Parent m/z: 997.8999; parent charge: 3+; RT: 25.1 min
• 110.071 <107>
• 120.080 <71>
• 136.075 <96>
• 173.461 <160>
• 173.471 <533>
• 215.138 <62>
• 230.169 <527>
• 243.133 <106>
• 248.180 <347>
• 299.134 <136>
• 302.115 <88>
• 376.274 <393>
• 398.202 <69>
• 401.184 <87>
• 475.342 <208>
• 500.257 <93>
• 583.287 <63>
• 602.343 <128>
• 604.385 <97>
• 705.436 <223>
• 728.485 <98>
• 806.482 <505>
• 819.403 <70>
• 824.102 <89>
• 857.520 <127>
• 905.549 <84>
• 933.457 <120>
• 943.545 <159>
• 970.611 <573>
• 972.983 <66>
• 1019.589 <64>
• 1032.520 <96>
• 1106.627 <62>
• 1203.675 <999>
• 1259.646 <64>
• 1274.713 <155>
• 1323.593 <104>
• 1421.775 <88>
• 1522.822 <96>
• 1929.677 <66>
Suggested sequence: IETGVLK(tmt)PGM(ox)VVTFAPSNVTTEVK(tmt)
P(correct): 0.98
Chemical formula: C129[13C]8H229N29[15N]2O40S
Calculated mass: 2990.6768 Da
Precursor error: +0.4 ppm
Explained intensity: 66%
Bond coverage: 14 of 23
From protein: Elongation factor 1-alpha (CTHT_0012210, G0S136)
Residues: 266-289
Observed mass: 2990.678 Da
Order not fixed by the main ion series: I1-E2, T3-K7, P8-V12
Marked peaks: immonium F = 120.080, a(2) = 215.138, cleaved tag = 230.169, b(2) = 243.133, int(PSN) = 299.134, int(PGM(ox)) = 302.115, y(1) = 376.274, int(PSNV) = 398.202, int(PGM(ox)V) = 401.184, y(2) = 475.342, y(9)^2 = 602.343, y(3) = 604.385, y(4) = 705.436, y(5) = 806.482, y(6) = 905.549, b(7) = 970.611, y(7) = 1019.589, y(8) = 1106.627, y(9) = 1203.675, y(10) = 1274.713, y(11) = 1421.775, y(12) = 1522.822

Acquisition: The sample was sourced from Thermochaetoides thermophila. Conditions of this sample: strain: CGMCC 3.17990; material: mycelium; medium: CCM medium; time: 3 days growth; temperature: 30, 50 and 55 °C mixed in one TMT set; fraction: 12. Proteolysis: trypsin. Tandem mass spectra were obtained on Q Exactive Plus by means of HCD fragmentation.